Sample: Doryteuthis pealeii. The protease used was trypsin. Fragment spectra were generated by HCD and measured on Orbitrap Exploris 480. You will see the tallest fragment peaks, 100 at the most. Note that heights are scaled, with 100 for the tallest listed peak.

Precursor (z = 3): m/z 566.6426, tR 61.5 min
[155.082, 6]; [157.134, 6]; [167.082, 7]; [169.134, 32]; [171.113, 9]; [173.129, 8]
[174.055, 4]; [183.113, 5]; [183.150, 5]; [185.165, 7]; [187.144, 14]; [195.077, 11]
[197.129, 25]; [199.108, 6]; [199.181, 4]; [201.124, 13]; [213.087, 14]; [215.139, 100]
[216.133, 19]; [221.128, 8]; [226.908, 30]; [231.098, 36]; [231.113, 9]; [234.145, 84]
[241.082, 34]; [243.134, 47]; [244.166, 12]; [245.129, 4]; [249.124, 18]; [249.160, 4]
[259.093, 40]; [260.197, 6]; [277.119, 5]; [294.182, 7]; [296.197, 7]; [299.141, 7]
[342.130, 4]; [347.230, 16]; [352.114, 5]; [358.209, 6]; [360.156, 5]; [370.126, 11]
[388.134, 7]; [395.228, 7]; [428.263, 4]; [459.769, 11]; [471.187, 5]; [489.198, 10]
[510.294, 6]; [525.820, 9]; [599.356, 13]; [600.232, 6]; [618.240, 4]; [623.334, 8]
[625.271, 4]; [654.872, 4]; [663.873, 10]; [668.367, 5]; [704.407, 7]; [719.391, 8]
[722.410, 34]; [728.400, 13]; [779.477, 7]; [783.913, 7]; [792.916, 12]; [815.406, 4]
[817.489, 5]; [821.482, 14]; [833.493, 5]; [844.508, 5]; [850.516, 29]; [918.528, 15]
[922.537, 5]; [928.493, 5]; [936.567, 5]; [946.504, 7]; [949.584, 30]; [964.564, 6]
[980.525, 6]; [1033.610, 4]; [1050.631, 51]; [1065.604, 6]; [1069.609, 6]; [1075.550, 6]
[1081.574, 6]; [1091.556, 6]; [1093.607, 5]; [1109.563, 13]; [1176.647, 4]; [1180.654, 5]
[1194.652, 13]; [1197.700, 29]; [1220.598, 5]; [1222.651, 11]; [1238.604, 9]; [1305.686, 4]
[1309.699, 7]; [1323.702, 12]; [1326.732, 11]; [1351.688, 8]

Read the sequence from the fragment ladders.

Neutral precursor mass: 1696.906 Da, from m/z 566.6426 at charge 3+.

y ions, from the C-terminus, starting at water plus a proton (19.018):
y2 234.145: +215.127 = a gap consistent with K + S
y3 347.230: +113.085 = L/I
y4 510.294: +163.064 = Y
y6 779.477: +269.183 = a gap consistent with L/I + R
y7 850.516: +71.039 = A
y8 949.584: +99.068 = V
y9 1050.631: +101.047 = T
y10 1197.700: +147.069 = F
y11 1326.732: +129.032 = E
Whole peptide (MH+) minus the last y ion: 371.18 = a gap, not read here

Here is the b series, read from the N-terminus and starting from a proton (1.007):
b2 243.134: +242.127 = a gap consistent with E + L/I, or K + N
b? 1075.550: +832.416 = a gap, not read here
b? 1351.688: +276.138 = a gap consistent with L/I + Y
Step from the last b ion to MH+ less water: 328.21 = a gap, not read here

Given the precursor mass, the b ion at 243.134 and the y ion at 1326.732 break bonds that are 129.05 apart: E
Given the precursor mass, the b ion at 1075.550 and the y ion at 779.477 break bonds that are 156.11 apart: R
Given the precursor mass, the b ion at 1075.550 and the y ion at 510.294 break bonds that are 113.08 apart: L/I

From these steps alone: <gap 242.127>EEFTVARLYL<gap 215.127>. L is written for L/I.

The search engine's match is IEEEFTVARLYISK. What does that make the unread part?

IE accounts for the 242.127 gap (calc. 242.127).
SK accounts for the 215.127 gap (calc. 215.127).
Total: 1696.904 Da calculated, 1696.906 Da from the precursor.

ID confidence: very strong
Marked peaks: 215.139 a2, 234.145 y2, 1050.631 y9, 243.134 b2, 259.093 int EE, 231.098 int EE-CO, 241.082 int EE-H2O, 949.584 y8, 850.516 y7, 1197.700 y10, 216.133 y2-H2O, 249.124 int FT, 347.230 y3, 728.400 y12++, 599.356 y10++, 201.124 int TV, 1323.702 a11, 792.916 y13++, 370.126 int EEE-H2O, 1326.732 y11, 663.873 y11++, 171.113 int VA, 231.113 int FT-H2O, 525.820 y9++, 1351.688 b11, 221.128 int FT-CO, 173.129 int TV-CO, 719.391 y12-H2O++, 779.477 y6, 388.134 int EEE, 783.913 y13-H2O++, 510.294 y4, 1075.550 b9, 277.119 int EF, 183.113 int TV-H2O, 833.493 y7-NH3, 654.872 y11-H2O++, 1033.610 y9-NH3, 428.263 int TVAR